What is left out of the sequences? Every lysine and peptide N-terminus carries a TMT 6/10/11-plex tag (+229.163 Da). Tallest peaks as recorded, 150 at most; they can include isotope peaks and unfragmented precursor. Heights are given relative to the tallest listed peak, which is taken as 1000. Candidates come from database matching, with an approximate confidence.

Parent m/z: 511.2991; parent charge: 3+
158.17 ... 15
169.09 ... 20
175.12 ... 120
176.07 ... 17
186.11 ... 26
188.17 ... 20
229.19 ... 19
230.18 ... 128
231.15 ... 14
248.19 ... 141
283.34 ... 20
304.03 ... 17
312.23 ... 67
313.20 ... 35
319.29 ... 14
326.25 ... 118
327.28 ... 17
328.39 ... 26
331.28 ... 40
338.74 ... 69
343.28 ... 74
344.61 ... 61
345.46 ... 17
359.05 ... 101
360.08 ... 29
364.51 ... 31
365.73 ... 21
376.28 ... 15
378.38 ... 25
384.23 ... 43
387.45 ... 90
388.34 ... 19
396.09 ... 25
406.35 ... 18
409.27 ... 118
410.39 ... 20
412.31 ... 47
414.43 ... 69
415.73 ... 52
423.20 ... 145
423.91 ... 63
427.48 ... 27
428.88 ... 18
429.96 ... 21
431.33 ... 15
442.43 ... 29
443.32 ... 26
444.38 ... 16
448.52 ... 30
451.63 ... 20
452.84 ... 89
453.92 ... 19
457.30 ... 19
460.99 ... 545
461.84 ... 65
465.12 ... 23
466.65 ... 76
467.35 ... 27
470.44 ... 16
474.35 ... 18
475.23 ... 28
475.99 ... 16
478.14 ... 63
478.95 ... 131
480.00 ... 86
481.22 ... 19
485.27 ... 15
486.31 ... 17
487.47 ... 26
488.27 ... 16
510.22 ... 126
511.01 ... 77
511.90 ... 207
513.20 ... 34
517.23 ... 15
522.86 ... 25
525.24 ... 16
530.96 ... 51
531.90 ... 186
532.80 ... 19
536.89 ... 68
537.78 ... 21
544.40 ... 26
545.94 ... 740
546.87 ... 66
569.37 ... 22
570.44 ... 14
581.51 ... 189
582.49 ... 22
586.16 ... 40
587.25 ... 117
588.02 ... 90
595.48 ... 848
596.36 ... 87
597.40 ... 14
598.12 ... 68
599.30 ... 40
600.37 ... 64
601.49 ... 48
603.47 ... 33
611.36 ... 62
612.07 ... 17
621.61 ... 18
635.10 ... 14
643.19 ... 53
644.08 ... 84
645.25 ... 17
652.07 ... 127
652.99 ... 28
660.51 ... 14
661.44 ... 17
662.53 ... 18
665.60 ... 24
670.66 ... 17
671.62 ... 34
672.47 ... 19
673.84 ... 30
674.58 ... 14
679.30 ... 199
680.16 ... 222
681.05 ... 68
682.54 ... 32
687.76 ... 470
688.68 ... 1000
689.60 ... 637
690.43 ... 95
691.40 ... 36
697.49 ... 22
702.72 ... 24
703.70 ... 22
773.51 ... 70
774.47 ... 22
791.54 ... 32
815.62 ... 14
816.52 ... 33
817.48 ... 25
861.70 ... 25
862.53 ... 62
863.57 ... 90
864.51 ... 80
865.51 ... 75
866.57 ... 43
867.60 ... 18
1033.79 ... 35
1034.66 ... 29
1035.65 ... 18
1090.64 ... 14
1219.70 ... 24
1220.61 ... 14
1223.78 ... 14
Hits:
1) EKESSAVPAR (99%)
PTMs: only the fixed ones; Formula: C60[13C]8H116N16[15N]2O21; Calculated mass: 1530.8772 Da; Error: -1.1 ppm; Matched intensity: 33%; Bonds covered: 8 of 9; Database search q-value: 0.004; Protein match: GRIP1-associated protein 1 (GRIPAP1, Q4V328); Protein's organism: Homo sapiens; Precursor neutral mass: 1530.875 Da; Order not fixed by the main ion series: S5-A6
Labelled peaks: 175.12 (y1+), 343.28 (y3+), 600.37 (y6+), 816.52 (y8+), 587.25 (y9++), 423.20 (b3++), 545.94 (b6++), 595.48 (b7++), 644.08 (b8++), 679.30 (b9++), 326.25 (y3-NH3+), 331.28 (a1+), 688.68 (a2+), 359.05 (b1+ or b2++)

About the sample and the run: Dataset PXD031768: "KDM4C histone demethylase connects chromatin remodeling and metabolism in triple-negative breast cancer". The sample was prepared from Homo sapiens. The sample: extract: KDM4C chromatin immunoprecipitation (RIME). Proteolysis was carried out with trypsin. Peptides were fragmented with CID and the spectra were recorded on LTQ Orbitrap Velos. The fragment scans are low resolution (about ±0.5 m/z).